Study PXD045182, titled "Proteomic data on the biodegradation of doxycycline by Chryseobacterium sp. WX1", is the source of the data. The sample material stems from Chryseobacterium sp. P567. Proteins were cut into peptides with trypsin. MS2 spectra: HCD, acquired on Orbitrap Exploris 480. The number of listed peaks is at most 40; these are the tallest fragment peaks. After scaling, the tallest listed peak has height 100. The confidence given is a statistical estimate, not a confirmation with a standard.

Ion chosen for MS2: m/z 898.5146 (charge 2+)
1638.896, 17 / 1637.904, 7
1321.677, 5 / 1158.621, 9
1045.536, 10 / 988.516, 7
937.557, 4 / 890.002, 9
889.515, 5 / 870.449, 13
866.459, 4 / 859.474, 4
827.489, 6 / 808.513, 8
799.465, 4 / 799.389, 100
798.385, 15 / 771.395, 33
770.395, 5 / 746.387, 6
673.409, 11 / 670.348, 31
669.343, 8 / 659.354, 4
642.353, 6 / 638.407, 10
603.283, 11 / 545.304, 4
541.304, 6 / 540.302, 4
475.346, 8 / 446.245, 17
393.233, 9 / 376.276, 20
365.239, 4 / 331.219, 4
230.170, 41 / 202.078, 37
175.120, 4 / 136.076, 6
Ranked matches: {"(tmt)-TDVNSLEGIYVK(tmt)": "confident"}
Mods: a TMT 6/10/11-plex tag on the N-terminus and a TMT 6/10/11-plex tag on K12 | Theoretical neutral mass: 1795.0133 Da | Intensity explained: 35% | Cleavages seen: 10 of 11
Assigned peaks: 136.076 is imm(Y), 230.170 is intact tag, 331.219 is b1, 376.276 is y1, 446.245 is b2, 475.346 is y2, 638.407 is y3, 659.354 is b4, 746.387 is b5, 808.513 is y5, 859.474 is b6, 889.515 is p-H2O^2+, 890.002 is p-NH3^2+, 937.557 is y6, 988.516 is b7, 1045.536 is b8, 1158.621 is b9, 1321.677 is b10